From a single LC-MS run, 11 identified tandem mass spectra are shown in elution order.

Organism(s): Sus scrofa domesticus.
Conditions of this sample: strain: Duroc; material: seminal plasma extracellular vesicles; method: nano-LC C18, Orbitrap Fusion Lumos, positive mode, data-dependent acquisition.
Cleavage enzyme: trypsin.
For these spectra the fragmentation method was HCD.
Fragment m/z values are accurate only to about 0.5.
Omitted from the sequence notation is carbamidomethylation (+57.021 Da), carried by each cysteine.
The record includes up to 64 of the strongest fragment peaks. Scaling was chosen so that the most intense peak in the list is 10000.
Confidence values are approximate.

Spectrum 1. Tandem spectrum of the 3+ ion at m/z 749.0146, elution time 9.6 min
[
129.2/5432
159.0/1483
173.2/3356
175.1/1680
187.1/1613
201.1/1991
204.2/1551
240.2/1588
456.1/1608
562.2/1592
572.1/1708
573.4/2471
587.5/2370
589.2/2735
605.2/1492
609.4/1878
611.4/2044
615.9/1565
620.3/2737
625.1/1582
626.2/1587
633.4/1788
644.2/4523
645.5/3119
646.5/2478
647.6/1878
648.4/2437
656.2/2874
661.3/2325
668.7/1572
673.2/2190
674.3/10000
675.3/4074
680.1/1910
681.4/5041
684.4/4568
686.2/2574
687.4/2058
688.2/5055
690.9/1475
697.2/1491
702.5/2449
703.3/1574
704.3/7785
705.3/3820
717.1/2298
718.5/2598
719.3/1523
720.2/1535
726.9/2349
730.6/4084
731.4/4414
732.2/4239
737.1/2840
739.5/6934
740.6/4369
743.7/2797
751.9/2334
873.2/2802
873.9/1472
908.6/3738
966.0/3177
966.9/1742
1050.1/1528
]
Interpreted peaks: 751.9 is y14++; 873.2 is y17++; 908.6 is y18++; 966.0 is y19++; 187.1 is b2; 1050.1 is b21++; 129.2 is y1-H2O; 201.1 is y2-NH3
Top candidate: DAQDAGGKPDDKEGEKDAEAAK
Estimated confidence: fairly high, 90%
Precursor mass error: +3.5 ppm | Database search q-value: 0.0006 | From protein: Brain abundant membrane attached signal protein 1 (BASP1, A0A4X1TM42) | Organism: Sus scrofa | Neutral mass: 2244.022 Da | Order taken from the database: D1-A2, G6-K8, P9-A21

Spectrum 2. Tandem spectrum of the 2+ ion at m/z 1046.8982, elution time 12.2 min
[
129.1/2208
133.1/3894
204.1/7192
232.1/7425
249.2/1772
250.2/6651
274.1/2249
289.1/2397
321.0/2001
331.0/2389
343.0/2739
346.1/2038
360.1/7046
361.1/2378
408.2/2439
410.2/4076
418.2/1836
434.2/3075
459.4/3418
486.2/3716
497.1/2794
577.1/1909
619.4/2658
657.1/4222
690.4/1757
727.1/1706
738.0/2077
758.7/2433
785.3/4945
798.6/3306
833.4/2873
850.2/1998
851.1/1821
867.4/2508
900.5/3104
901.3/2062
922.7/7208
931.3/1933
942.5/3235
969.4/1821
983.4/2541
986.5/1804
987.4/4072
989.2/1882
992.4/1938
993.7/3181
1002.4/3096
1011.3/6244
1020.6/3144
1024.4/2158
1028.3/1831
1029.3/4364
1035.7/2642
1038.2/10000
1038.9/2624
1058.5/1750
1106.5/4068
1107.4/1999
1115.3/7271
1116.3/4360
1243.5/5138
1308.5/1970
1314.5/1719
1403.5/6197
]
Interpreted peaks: 250.2 is y2; 410.2 is y3; 497.1 is y4; 785.3 is y6; 900.5 is y7; 987.4 is y8; 1058.5 is y9; 1115.3 is y10; 1243.5 is y11; 1403.5 is y12; 867.4 is y15++; 232.1 is b2; 360.1 is b3; 577.1 is b5; 690.4 is b6; 1106.5 is b10; 1308.5 is b12; 1002.4 is b17++; 969.4 is y8-H2O; 343.0 is b3-NH3; 833.4 is b7-NH3; 133.1 is a1; 204.1 is a2; 1038.2 is parent-H2O++; 361.1 is b3 iso1; 901.3 is y7 iso1; 1107.4 is b10 iso1; 1116.3 is y10 iso1
Top candidate: CAQGCICKGASDKCSCCA
Estimated confidence: high, 99%
Precursor mass error: +4.6 ppm | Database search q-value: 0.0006 | Neutral mass: 2091.782 Da | Order taken from the database: C1-A2, G4-C5, K13-C14

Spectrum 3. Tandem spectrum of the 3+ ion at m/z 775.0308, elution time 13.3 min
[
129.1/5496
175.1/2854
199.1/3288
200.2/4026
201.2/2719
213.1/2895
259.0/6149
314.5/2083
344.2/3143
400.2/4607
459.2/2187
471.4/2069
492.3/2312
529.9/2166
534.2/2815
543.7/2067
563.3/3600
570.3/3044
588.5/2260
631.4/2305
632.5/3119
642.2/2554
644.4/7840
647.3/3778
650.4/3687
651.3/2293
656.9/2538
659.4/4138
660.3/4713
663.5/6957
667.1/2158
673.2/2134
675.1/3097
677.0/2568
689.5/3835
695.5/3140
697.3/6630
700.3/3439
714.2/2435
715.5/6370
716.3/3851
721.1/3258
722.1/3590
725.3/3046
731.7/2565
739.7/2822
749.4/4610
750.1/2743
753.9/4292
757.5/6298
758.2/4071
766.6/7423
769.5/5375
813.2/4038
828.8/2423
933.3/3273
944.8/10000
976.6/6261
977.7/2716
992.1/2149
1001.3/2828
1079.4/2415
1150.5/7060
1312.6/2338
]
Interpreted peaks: 175.1 is y1; 650.4 is y6; 813.2 is y7; 471.4 is y8++; 689.5 is y12++; 753.9 is y13++; 933.3 is y16++; 976.6 is y17++; 259.0 is b3; 459.2 is b5; 400.2 is b11+++; 644.4 is b18+++; 828.8 is b15-NH3++ or b15-H2O++
Top candidate: SGNLSEDDKHNNAKYAVSM(ox)AR
Estimated confidence: high, 99%
Precursor mass error: +2.0 ppm | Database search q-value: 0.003 | Neutral mass: 2322.071 Da | Order taken from the database: S1-N3, E6-D8, H10-N11, N12-A13, A16-S18, M19-A20

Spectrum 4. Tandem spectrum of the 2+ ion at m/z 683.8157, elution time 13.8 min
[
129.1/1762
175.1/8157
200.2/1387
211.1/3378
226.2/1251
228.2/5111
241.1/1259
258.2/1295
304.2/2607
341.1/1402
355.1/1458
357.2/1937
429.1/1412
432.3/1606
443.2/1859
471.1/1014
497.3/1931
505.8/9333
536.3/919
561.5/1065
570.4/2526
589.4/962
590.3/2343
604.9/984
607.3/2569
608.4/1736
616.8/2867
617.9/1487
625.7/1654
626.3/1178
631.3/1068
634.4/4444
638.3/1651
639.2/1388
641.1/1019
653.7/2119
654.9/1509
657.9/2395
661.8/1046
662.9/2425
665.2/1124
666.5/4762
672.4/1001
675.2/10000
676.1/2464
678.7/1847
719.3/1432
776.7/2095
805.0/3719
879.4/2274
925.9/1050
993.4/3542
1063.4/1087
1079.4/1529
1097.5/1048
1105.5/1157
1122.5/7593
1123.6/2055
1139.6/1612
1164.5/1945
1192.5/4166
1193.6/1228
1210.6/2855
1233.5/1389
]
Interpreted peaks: 175.1 is y1; 304.2 is y2; 607.3 is y4; 505.8 is y7++; 1139.6 is y8; 570.4 is y8++; 634.4 is y9++; 228.2 is b2; 357.2 is b3; 471.1 is b4; 631.3 is b5; 1063.4 is b8; 1192.5 is b9; 589.4 is y4-H2O; 590.3 is y4-NH3; 719.3 is y5-NH3; 879.4 is y6-NH3; 993.4 is y7-NH3; 1122.5 is y8-NH3; 211.1 is b2-NH3; 200.2 is a2; 443.2 is a4; 1164.5 is a9; 675.2 is parent-H2O++; 1123.6 is y8-NH3 iso1; 1193.6 is b9 iso1
Top candidate: VQENCEFRER
Estimated confidence: high, 99%
Precursor mass error: +5.3 ppm | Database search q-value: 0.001 | Neutral mass: 1365.617 Da | Order taken from the database: F7-R8

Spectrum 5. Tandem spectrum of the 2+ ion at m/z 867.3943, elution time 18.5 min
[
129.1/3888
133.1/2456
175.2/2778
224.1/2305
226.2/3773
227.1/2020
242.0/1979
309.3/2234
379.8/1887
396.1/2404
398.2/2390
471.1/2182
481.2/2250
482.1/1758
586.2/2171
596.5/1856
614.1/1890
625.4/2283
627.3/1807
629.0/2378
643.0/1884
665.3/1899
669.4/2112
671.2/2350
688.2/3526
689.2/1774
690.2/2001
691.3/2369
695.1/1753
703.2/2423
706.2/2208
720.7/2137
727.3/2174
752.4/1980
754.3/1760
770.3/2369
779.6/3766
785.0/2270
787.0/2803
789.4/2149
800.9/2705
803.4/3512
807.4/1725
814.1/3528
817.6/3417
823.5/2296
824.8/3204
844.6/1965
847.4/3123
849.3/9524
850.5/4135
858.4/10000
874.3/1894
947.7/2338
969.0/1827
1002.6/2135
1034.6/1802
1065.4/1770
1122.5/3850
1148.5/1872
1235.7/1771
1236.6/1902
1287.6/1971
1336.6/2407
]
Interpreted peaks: 133.1 is y1; 688.2 is y6; 1034.6 is y9; 1148.5 is y10; 1235.7 is y11; 1336.6 is y12; 398.2 is b4; 586.2 is b6; 1287.6 is b12; 671.2 is y6-NH3; 481.2 is b5-H2O; 242.0 is a3; 471.1 is a5; 770.3 is y7-NH3 or b8-NH3; 858.4 is parent-H2O++; 689.2 is y6 iso1
Top candidate: DGPQTSNSCVKLQDAN
Estimated confidence: high, 99%
Precursor mass error: +3.1 ppm | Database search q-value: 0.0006 | From protein: 1-phosphatidylinositol 4,5-bisphosphate phosphodiesterase (PLCB4, A0A287BD89) | Organism: Sus scrofa | Neutral mass: 1732.774 Da | Order taken from the database: D1-Q4, S8-V10, K11-L12, Q13-A15

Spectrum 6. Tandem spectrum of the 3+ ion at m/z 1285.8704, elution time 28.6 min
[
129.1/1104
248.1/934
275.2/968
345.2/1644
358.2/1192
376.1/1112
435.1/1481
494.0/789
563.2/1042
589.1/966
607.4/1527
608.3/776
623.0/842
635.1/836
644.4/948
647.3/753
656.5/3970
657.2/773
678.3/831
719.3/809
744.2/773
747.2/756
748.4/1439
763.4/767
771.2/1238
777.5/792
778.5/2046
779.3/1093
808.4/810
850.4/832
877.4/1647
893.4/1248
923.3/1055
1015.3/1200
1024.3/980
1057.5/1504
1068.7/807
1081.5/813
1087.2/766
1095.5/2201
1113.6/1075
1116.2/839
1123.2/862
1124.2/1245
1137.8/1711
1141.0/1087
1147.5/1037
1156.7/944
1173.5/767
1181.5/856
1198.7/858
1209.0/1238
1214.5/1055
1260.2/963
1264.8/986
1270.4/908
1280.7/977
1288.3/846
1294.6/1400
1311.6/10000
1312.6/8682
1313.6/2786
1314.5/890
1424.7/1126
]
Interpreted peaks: 275.2 is y2; 435.1 is y3; 563.2 is y4; 778.5 is y6; 893.4 is y7; 1113.6 is y9; 1214.5 is y10; 1311.6 is y11; 656.5 is y11++; 1424.7 is y12; 748.4 is y13++; 345.2 is b3; 763.4 is b6; 923.3 is b7; 1024.3 is b8; 129.1 is y1-H2O; 1294.6 is y11-NH3; 779.3 is y6 iso1; 1312.6 is y11 iso1
Top candidate: TKDCEECTCGQNAISCCNTAAIPTGYDTNKCQK
Estimated confidence: high, 99%
Precursor mass error: +4.2 ppm | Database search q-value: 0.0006 | From protein: Beta-microseminoprotein (MSMB, O02826) | Organism: Sus scrofa | Neutral mass: 3854.589 Da | Order taken from the database: T1-D3, C4-E6, C9-A20, G25-Y26, T28-N29, Q32-K33

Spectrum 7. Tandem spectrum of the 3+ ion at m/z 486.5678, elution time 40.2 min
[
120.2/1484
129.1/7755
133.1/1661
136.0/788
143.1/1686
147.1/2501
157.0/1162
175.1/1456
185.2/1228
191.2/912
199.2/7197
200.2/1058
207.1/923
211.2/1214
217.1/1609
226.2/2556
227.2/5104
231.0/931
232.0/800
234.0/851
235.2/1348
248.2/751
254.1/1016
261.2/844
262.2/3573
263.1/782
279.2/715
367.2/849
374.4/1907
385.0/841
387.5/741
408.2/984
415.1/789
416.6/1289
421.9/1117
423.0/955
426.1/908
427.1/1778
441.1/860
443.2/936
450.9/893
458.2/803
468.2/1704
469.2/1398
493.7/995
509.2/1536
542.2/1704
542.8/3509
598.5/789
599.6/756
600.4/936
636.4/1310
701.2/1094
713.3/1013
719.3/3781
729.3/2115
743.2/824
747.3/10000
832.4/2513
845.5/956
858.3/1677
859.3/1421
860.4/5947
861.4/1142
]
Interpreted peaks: 175.1 is y1; 262.2 is y2; 509.2 is y4; 743.2 is y6; 858.3 is y7; 493.7 is y8++; 542.2 is y9++; 600.4 is b5; 234.0 is a2
Top candidate: FNLPKDFSSCSR
Estimated confidence: fairly high, 90%
Precursor mass error: +3.2 ppm | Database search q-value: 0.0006 | From protein: ADAM metallopeptidase domain 28 (ADAM28, A0A0B8S0C4) | Organism: Sus scrofa | Neutral mass: 1456.682 Da | Order taken from the database: F1-L3, F7-S8, S9-C10

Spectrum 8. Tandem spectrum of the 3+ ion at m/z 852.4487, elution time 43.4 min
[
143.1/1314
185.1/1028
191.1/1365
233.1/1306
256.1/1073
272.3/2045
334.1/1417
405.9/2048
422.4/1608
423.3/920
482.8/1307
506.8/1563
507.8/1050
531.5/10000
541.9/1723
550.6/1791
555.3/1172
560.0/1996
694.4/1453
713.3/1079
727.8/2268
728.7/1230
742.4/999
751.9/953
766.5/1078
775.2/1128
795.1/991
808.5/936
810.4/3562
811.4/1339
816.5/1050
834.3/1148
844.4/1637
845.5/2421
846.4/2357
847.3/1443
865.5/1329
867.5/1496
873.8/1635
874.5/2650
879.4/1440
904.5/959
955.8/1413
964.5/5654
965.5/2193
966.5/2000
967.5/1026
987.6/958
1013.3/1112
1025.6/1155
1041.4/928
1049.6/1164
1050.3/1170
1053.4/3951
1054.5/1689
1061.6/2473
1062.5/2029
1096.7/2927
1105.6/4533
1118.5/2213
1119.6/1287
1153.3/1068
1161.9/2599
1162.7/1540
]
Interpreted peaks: 272.3 is y2; 713.3 is y7; 810.4 is y8; 405.9 is y8++; 867.5 is y9; 964.5 is y10; 482.8 is y10++; 1061.6 is y11; 531.5 is y11++; 1118.5 is y12; 560.0 is y12++; 751.9 is y16++; 555.3 is b5; 879.4 is b8; 1053.4 is b10; 143.1 is a2; 811.4 is y8 iso1; 965.5 is y10 iso1; 1054.5 is b10 iso1; 1062.5 is y11 iso1; 1119.6 is y12 iso1
Top candidate: VADRLPNLSSPSAEGPPGPPSGTVPR
Estimated confidence: fairly high, 90%
Precursor mass error: +4.0 ppm | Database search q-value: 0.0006 | Neutral mass: 2554.324 Da | Order taken from the database: V1-L5, P6-L8, P11-E14, P20-V24, P25-R26

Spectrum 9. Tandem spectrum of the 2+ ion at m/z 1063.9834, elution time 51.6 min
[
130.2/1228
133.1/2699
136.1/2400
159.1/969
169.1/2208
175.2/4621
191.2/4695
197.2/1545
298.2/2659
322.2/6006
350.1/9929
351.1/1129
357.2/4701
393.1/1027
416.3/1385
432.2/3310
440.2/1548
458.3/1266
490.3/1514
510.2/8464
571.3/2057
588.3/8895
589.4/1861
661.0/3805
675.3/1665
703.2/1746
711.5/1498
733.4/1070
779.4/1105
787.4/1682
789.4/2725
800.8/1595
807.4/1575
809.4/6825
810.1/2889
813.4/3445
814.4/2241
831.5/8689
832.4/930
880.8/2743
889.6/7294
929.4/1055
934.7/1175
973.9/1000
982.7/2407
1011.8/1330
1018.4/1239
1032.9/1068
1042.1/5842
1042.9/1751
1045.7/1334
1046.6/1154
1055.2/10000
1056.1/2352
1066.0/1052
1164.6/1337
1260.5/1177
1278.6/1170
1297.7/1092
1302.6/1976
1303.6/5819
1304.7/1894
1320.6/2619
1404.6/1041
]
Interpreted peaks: 175.2 is y1; 432.2 is y3; 588.3 is y4; 831.5 is y6; 1320.6 is y10; 661.0 is y10++; 711.5 is y11++; 809.4 is y13++; 889.6 is y14++; 982.7 is y15++; 350.1 is b2; 510.2 is b3; 807.4 is b6; 1018.4 is b8; 571.3 is y4-NH3; 813.4 is y6-H2O; 929.4 is y7-NH3; 1302.6 is y10-H2O; 1303.6 is y10-NH3; 1404.6 is y11-NH3; 789.4 is b6-H2O; 322.2 is a2; 779.4 is a6; 1055.2 is parent-H2O++; 159.1 is immonium W; 351.1 is b2 iso1; 589.4 is y4 iso1; 832.4 is y6 iso1; 1304.7 is y10-NH3 iso1
Top candidate: YWCPVTPNYDQDRAWR
Estimated confidence: high, 99%
Precursor mass error: +4.4 ppm | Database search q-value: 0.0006 | Neutral mass: 2125.952 Da | Order taken from the database: P4-V5, P7-N8, Y9-D10, Q11-D12, A14-W15

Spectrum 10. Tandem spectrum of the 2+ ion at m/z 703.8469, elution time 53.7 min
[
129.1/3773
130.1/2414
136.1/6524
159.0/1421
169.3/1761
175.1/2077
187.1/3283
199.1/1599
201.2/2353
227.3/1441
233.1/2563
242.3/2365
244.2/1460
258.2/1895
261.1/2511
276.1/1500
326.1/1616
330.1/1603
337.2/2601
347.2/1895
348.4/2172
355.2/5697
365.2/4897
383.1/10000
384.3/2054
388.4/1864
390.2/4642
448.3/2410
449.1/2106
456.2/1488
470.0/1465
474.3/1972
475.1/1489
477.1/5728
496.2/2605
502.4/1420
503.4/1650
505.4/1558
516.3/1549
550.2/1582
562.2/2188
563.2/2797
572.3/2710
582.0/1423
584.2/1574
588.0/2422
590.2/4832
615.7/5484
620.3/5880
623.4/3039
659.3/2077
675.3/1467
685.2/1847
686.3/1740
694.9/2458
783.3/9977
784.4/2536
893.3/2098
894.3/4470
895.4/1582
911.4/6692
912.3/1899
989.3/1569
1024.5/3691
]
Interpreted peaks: 276.1 is y2; 347.2 is y3; 448.3 is y4; 563.2 is y5; 620.3 is y6; 783.3 is y7; 911.4 is y8; 456.2 is y8++; 1024.5 is y9; 383.1 is b4; 496.2 is b5; 129.1 is y1-H2O; 330.1 is y3-NH3; 365.2 is b4-H2O; 355.2 is a4; 694.9 is parent-H2O++; 136.1 is immonium Y; 784.4 is y7 iso1; 912.3 is y8 iso1
Top candidate: (pyro)-QASLLQYGDTAEK
Estimated confidence: high, 99%
Precursor mass error: +4.8 ppm | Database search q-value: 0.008 | Neutral mass: 1405.679 Da | Order taken from the database: Q1-L4, E12-K13

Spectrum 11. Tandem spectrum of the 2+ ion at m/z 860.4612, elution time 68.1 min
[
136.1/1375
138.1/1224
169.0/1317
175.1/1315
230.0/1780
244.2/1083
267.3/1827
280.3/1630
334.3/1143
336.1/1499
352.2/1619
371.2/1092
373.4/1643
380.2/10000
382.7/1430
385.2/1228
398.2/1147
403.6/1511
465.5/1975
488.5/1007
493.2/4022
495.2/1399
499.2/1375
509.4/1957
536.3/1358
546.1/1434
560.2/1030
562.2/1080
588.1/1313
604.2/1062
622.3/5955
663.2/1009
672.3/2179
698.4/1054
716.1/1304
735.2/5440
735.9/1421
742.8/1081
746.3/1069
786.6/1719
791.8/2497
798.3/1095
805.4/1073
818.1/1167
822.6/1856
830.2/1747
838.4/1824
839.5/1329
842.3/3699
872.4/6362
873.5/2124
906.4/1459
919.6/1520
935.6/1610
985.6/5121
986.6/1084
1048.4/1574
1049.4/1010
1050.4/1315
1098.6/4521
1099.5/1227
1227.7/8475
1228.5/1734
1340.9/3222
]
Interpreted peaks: 175.1 is y1; 672.3 is y6; 872.4 is y8; 985.6 is y9; 1098.6 is y10; 1227.7 is y11; 1340.9 is y12; 380.2 is b3; 493.2 is b4; 622.3 is b5; 735.2 is b6; 919.6 is b8; 604.2 is b5-H2O; 352.2 is a3; 873.5 is y8 iso1; 986.6 is y9 iso1; 1099.5 is y10 iso1; 1228.5 is y11 iso1
Top candidate: (ac)-AEHLELLAEMPVVAR
Estimated confidence: high, 99%
Precursor mass error: +3.1 ppm | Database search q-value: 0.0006 | From protein: Alanine aminotransferase 1 (PPP1R16A, A0A287BMB4) | Organism: Sus scrofa | Neutral mass: 1718.908 Da | Order taken from the database: A1-H3, M10-A14